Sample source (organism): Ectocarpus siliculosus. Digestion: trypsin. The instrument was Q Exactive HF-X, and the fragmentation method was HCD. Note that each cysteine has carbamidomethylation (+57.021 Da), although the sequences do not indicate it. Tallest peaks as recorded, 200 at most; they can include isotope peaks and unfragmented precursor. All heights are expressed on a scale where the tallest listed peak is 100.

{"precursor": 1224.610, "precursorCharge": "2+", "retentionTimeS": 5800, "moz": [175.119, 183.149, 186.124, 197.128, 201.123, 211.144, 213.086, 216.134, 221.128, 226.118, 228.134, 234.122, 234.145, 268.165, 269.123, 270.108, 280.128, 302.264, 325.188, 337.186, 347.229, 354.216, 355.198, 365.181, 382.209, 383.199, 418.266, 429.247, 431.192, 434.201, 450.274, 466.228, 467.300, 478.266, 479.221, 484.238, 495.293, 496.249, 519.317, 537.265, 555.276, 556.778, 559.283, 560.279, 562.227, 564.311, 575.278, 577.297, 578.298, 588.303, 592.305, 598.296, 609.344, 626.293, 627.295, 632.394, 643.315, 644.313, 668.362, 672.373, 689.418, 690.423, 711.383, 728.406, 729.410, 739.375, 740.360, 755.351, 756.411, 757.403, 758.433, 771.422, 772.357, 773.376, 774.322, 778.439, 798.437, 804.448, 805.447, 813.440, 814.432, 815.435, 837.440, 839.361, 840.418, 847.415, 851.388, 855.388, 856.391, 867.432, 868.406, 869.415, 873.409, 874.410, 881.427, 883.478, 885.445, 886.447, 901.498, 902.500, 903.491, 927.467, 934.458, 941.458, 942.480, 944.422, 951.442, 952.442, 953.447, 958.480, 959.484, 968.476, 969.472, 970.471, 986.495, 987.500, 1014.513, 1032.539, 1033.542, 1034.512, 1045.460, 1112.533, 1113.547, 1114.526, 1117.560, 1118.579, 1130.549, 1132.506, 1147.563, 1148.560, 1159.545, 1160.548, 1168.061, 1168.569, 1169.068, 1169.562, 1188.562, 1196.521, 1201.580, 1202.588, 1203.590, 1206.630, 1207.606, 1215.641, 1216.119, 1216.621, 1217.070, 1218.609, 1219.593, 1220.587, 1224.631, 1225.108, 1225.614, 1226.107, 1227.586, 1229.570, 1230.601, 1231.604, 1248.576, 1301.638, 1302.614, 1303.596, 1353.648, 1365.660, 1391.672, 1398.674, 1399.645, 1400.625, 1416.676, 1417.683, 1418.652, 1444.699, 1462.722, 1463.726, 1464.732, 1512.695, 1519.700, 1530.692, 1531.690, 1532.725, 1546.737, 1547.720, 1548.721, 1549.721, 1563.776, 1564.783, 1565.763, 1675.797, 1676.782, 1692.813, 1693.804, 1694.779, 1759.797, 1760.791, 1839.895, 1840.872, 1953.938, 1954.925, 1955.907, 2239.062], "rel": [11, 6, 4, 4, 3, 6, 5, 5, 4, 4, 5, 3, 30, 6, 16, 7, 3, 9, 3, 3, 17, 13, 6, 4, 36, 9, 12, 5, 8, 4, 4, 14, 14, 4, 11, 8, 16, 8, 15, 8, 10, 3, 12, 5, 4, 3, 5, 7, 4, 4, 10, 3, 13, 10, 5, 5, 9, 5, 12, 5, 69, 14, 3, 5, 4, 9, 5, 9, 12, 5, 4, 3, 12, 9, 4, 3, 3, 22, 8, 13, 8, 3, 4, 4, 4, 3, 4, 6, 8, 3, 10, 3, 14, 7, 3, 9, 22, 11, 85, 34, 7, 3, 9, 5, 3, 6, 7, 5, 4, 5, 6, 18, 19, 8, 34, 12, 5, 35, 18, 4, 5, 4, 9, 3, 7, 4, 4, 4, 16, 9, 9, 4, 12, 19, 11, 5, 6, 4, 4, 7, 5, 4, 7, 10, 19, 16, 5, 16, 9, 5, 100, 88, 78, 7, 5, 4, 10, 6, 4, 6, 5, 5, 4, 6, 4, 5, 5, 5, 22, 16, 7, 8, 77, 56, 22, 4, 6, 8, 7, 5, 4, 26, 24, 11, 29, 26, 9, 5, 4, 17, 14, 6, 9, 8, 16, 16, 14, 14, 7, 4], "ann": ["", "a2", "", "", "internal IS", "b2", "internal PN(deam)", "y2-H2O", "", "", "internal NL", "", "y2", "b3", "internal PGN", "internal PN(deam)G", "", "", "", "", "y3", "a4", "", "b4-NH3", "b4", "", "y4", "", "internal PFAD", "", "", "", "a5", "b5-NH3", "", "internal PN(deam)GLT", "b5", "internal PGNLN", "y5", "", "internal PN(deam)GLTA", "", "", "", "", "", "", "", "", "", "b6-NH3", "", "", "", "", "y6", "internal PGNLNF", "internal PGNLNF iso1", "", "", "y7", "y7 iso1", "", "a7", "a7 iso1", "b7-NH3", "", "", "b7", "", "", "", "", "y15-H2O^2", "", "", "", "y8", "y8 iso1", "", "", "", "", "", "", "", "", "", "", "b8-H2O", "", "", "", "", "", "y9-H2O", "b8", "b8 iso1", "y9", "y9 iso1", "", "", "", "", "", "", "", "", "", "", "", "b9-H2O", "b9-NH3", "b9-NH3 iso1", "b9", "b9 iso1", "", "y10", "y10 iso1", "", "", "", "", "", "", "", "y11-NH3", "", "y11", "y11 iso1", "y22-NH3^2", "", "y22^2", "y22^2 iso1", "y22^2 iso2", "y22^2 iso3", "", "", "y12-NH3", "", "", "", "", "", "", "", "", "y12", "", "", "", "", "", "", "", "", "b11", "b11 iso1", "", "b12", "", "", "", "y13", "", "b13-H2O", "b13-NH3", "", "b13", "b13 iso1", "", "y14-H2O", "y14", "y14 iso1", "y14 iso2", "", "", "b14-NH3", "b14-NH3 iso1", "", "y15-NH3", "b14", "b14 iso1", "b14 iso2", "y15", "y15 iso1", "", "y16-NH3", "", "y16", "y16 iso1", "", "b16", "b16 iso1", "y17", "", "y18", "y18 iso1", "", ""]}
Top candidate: LPGNLNFETPFADMPN(deam)GLTAISK [secure, 99%]
Mods: deamidation on N16
Molecular formula: C110H170N26O35S
Calculated mass: 2447.2043 Da
Matched intensity: 58%
Backbone bonds with an ion: 21 of 22
Protein match: Chlorophyll binding protein (LHC, D7FKU4)
Position in protein: 99-121
Species: Ectocarpus siliculosus